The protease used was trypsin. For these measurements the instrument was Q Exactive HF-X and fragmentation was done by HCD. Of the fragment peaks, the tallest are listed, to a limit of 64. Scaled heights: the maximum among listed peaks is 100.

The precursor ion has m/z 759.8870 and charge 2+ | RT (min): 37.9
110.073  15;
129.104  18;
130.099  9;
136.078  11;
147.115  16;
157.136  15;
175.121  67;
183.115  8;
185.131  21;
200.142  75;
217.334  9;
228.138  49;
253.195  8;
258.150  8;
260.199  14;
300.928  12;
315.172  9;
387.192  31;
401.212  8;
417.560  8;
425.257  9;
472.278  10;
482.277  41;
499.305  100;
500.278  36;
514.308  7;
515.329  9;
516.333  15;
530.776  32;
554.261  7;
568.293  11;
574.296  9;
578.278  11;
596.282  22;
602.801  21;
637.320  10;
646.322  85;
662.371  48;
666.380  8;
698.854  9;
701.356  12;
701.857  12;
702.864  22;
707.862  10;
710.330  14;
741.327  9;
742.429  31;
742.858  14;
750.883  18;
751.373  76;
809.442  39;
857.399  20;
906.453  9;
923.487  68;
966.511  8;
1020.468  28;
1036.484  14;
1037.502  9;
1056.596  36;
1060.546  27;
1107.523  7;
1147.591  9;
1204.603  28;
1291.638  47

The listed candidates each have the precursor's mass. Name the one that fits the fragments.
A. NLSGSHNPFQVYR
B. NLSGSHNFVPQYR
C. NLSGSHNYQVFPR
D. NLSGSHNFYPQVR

Candidate D.

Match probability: 99%
Identified fragments: 499.31 (y4), 646.32 (y11++), 751.37 (prec-NH3++), 200.14 (a2), 923.49 (y7), 175.12 (y1), 228.14 (b2), 662.37 (y5), 1291.64 (y11), 482.28 (y4-NH3), 809.44 (y6), 530.78 (y8++), 1204.60 (y10), 1020.47 (b9), 1060.55 (y8), 702.86 (y12++), 596.28 (b6), 602.80 (y10++), 857.40 (b8), 750.88 (prec-H2O++), 110.07 (immonium H), 710.33 (b7), 568.29 (a6), 578.28 (b6-H2O), 136.08 (immonium Y), 637.32 (y11-H2O++), 906.45 (y7-NH3), 315.17 (b3), 574.30 (y9++), 258.15 (LSG internal)